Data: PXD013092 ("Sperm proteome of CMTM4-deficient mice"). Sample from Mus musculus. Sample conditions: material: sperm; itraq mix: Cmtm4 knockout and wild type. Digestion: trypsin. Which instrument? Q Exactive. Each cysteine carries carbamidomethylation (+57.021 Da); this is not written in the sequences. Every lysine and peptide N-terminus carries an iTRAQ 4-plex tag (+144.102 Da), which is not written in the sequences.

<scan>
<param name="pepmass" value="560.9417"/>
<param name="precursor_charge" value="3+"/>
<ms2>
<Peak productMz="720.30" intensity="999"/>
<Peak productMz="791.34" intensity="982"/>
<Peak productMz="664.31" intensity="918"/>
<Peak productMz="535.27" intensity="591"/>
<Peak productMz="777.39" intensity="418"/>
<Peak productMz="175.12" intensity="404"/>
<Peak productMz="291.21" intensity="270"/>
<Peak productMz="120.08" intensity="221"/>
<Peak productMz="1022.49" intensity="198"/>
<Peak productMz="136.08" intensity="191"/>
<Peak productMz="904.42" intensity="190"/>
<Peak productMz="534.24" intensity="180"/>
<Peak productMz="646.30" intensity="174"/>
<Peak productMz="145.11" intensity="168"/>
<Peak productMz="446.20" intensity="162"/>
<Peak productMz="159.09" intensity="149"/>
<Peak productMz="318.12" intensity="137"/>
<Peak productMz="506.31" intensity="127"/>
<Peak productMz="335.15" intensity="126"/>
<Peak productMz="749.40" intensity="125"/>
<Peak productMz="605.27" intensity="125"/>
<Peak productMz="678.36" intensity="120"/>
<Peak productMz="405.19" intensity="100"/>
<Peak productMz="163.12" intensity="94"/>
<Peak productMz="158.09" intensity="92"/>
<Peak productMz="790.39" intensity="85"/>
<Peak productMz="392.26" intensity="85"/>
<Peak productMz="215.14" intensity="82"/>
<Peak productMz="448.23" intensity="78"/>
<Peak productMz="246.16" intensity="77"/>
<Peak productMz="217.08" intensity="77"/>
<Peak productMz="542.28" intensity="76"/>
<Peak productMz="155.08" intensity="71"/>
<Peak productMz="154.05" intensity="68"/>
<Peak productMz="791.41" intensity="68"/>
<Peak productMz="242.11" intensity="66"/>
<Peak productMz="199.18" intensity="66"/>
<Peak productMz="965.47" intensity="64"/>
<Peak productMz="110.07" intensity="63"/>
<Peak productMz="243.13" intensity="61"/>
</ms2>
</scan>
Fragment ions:
720.30	b5
791.34	b6
664.31	y5
535.27	y4
777.39	y6
175.12	y1
904.42	b7
534.24	b3
646.30	y5-H2O
145.11	tag ion
318.12	y2-NH3
335.15	y2
605.27	b4
405.19	b2
158.09	y1-NH3
215.14	internal IE-CO
448.23	y3
217.08	internal ES
243.13	internal IE
Call: MEEADALIESLCR, probability 0.99
Formula: C66[13C]3H117N18[15N]O25S2
Intensity explained: 71%
Backbone bonds with an ion: 11 of 12
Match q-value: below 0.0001
From protein: 26S proteasome non-ATPase regulatory subunit 1 (Psmd1, Q3TXS7)
Residues: 560-572
Residues whose order the peaks leave open: M1-E2